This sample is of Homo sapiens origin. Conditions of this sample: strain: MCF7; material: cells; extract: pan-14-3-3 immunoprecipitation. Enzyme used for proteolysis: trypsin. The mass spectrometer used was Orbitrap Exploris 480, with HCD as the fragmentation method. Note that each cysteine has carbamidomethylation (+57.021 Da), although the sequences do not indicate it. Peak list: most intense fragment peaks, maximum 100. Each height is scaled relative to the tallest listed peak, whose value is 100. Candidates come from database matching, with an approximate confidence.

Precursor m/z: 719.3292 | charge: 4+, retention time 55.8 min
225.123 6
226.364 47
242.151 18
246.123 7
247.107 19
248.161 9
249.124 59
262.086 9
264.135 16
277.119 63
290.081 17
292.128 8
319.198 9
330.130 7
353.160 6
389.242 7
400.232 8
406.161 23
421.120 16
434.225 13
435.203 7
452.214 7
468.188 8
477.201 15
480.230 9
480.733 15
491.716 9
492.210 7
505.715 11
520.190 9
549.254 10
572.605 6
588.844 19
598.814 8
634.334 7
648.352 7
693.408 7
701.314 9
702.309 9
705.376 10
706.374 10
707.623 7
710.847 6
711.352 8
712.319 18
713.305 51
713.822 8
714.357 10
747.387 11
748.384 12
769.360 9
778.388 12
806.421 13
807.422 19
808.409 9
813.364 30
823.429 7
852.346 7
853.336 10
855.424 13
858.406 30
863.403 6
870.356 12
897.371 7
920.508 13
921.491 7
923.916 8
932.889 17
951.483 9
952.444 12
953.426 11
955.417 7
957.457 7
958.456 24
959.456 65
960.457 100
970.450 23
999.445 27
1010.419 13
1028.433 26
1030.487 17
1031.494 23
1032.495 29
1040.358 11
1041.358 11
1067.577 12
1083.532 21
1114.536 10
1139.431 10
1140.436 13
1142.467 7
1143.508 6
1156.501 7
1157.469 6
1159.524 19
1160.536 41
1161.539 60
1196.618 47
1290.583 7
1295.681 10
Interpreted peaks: 330.130 = int(DVD), 353.160 = b3, 389.242 = y3, 421.120 = int(MCE), 435.203 = b4-17, 477.201 = b9-18^2+, 505.715 = b10-18^2+, 520.190 = int(CEMV), 572.605 = y14^3+, 598.814 = y10^2+, 648.352 = y11^2+, 778.388 = y13^2+, 852.346 = b8-18, 853.336 = b8-17, 855.424 = y7, 858.406 = y14^2+, 870.356 = b8, 923.916 = y15^2+, 952.444 = y16^2+, 953.426 = y8-17, 970.450 = y8, 1010.419 = b18^2+, 1028.433 = b10, 1083.532 = y9, 1196.618 = y10, 1295.681 = y11
Peptide call: QSHVTSDDTGMCEMVLIDHDVDLEK
ID confidence: 90%
Could also be: -
Mods: only the fixed ones | Formula: C117H188N32O46S3 | Monoisotopic mass: 2873.2518 Da | Explained intensity: 22% | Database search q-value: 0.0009 | From protein: Target of rapamycin complex 2 subunit MAPKAP1 (MAPKAP1, Q9BPZ7) | Observed mass: 2873.288 Da | Order taken from the database: Q1-H3, V4-D8, E13-M14, H19-D22, L23-K25